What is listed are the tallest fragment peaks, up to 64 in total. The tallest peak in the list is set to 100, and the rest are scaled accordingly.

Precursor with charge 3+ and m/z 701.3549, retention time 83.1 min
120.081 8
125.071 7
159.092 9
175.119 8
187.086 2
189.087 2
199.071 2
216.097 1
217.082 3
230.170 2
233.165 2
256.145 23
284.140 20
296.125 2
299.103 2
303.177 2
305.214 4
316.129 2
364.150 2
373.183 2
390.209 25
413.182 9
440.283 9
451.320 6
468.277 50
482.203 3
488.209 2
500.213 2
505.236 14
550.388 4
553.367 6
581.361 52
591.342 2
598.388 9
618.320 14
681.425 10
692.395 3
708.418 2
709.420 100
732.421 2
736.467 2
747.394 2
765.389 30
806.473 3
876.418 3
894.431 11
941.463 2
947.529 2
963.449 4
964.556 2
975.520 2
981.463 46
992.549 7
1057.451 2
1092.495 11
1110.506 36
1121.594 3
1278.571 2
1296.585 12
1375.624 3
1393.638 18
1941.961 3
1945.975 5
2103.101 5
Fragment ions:
709.420 → b_3
581.361 → b_2
468.277 → b_1
981.463 → y_8
1110.506 → y_9
765.389 → y_6
390.209 → y_3
256.145 → internal PW-CO
284.140 → internal PW
1393.638 → y_11
618.320 → y_5
505.236 → y_4
1296.585 → y_10
894.431 → y_7
1092.495 → y_9-H2O
681.425 → a_3
159.092 → Imm-W
413.182 → internal PWE
440.283 → a_1
175.119 → y_1
120.081 → Imm-F
992.549 → b_5
553.367 → a_2
305.214 → cleaved tag
963.449 → y_8-H2O
217.082 → internal ES
1121.594 → b_6
1375.624 → y_11-H2O
806.473 → b_4
876.418 → y_7-H2O
692.395 → b_3-NH3
964.556 → a_5
364.150 → internal SEF
316.129 → internal WE
975.520 → b_5-NH3
488.209 → y_4-NH3
373.183 → y_3-NH3
303.177 → y_2
1278.571 → y_10-H2O
189.087 → internal ES-CO
199.071 → internal ES-H2O
500.213 → internal PWES
216.097 → internal SQ
Candidate peptides:
- (tmtpro)-YIQPWESEFIDSQR (0.99)
Modifications: a TMTpro tag on the N-terminus
Chemical formula: C90[13C]7H141N21[15N]2O29
Mass error: -0.6 ppm
Explained intensity: 90%
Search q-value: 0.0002
Source protein: Pre-mRNA-processing-splicing factor 8 (Prpf8, G3V6H2)
Location: 1371-1384
Observed mass: 2101.043 Da
Order not fixed by the main ion series: none

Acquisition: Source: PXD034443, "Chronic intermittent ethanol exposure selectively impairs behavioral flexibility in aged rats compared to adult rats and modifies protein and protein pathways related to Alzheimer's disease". Species: Rattus norvegicus. Sample conditions: material: hippocampus; time: young adult (8 weeks old at start); tmt mix: ethanol gavage and water gavage rats; fraction: 22. Proteolysis: trypsin. Spectra were acquired on Q Exactive HF.